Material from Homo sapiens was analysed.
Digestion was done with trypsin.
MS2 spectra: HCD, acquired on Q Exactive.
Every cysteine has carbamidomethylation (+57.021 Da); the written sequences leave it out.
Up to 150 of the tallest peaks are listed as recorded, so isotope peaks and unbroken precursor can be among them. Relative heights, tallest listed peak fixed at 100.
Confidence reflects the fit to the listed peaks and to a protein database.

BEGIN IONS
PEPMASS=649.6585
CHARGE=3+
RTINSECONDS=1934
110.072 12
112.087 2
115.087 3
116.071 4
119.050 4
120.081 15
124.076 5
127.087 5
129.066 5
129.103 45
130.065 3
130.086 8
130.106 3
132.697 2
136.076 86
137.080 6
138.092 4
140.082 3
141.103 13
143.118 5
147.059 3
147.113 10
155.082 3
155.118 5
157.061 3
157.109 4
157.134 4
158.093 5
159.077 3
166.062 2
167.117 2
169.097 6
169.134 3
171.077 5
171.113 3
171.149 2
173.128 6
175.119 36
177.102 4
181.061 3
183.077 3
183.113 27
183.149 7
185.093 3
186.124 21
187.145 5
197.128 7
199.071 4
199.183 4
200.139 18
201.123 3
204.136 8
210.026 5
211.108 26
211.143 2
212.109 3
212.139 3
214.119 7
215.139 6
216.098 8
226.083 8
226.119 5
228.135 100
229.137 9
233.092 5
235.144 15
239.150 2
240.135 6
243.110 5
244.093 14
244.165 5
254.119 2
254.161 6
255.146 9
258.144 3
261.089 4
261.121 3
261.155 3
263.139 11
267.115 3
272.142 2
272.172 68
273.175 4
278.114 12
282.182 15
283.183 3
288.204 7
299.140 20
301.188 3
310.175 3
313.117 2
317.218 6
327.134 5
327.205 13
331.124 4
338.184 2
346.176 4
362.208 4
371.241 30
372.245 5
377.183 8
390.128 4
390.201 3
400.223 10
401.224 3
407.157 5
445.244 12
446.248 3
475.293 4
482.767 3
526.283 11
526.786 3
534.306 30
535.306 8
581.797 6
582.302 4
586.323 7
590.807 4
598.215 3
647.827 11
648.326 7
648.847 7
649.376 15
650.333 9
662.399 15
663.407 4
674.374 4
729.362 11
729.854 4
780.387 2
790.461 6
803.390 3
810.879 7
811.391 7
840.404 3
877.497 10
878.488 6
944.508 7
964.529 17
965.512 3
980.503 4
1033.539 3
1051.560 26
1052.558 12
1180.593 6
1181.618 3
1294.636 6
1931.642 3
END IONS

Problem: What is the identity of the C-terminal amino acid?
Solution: It is arginine (R).

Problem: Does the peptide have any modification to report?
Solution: None to report.

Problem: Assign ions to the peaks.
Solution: 175.119 = y1 +R; 272.172 = y2 +P; 371.241 = y3 +V; 186.124 = y3²⁺; 534.306 = y4 +Y; 662.399 = y5 +K; 790.461 = y6 +Q; 877.497 = y7 +S; 964.529 = y8 +S; 482.767 = y8²⁺; 1051.560 = y9 +S; 526.283 = y9²⁺; 1180.593 = y10 +E; 590.807 = y10²⁺; 1294.636 = y11 +N; 647.827 = y11²⁺; 729.362 = y12²⁺ +Y; 810.879 = y13²⁺ +Y; 228.135 = b2 +IN; 327.205 = b3 +V; 157.109 = y1-H2O; 158.093 = y1-NH3; 254.161 = y2-H2O; 255.146 = y2-NH3; 1033.539 = y9-H2O; 581.797 = y10-H2O²⁺; 211.108 = b2-NH3; 310.175 = b3-NH3; 200.139 = a2; 169.134 = int VP-CO; 197.128 = int VP; 214.119 = int NV; 216.098 = int SQ; 226.083 = int NE-H2O; 235.144 = int VY-CO; 244.093 = int NE; 263.139 = int VY; 278.114 = int YN; 299.140 = int YY-CO; 313.117 = int NES-H2O; 327.134 = int YY; 331.124 = int NES; 377.183 = int NVY; 407.157 = int YNE; 112.087 = immonium R-NH3; 136.076 = immonium Y; 137.080 = immonium Y 13C; 229.137 = b2 13C; 273.175 = y2 13C; 372.245 = y3 13C; 526.786 = y9²⁺ 13C; 535.306 = y4 13C; 582.302 = y10-H2O²⁺ 13C; 648.326 = y11²⁺ 13C; 663.407 = y5 13C; 1052.558 = y9 13C

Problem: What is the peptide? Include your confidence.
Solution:
1) INVYYNESSSQKYVPR (secure, 99%)

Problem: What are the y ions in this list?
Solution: y1, y2, y3, y4, y5, y6, y7, y8, y9, y10, y11, y12 and y13.

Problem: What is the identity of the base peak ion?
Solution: Peak at m/z 228.135, assigned b2: the first 2 residues (IN), charge 1+.

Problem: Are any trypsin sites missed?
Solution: 1: after K12.

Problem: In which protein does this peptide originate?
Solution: Tubulin beta-6 chain (TUBB6, Q9BUF5), residues 47 to 62.